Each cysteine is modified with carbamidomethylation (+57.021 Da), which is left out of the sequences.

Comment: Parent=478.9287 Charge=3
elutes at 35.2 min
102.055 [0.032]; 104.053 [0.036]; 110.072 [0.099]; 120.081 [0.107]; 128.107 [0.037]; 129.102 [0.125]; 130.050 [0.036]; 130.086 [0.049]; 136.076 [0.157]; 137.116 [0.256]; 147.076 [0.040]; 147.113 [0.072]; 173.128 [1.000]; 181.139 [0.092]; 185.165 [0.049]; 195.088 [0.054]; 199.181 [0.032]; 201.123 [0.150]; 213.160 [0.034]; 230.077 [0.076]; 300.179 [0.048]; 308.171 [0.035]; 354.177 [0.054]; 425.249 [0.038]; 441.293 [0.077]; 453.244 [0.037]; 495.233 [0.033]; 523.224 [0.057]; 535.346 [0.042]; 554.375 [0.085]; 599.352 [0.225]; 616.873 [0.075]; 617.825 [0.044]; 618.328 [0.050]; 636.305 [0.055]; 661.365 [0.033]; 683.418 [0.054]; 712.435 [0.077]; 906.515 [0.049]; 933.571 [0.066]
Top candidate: SLDNVGHLPAGGAVK
How sure: highly likely
Share of listed intensity explained: 61%; Neutral mass: 1433.764 Da
Fragment assignments:
y1 147.113
y7 599.352
y7 2+ 300.179
y8 712.435
y9 2+ 425.249
y10 906.515
y13 2+ 617.825
b2 201.123
y1-H2O 129.102
y1-NH3 130.086
a2 173.128
GH internal 195.088
DN internal 230.077
GHL internal 308.171
PAGGA internal 354.177
PAGGAV internal 453.244
imm H 110.072
y13 2+ isotope 618.328

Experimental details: Taxonomy: Homo sapiens. Sample details: strain: MCF-7; material: cell lysate; method: SILAC, Q Exactive; silac pair: MCF-7 vs MCF-7 control. Peptides were fragmented with HCD.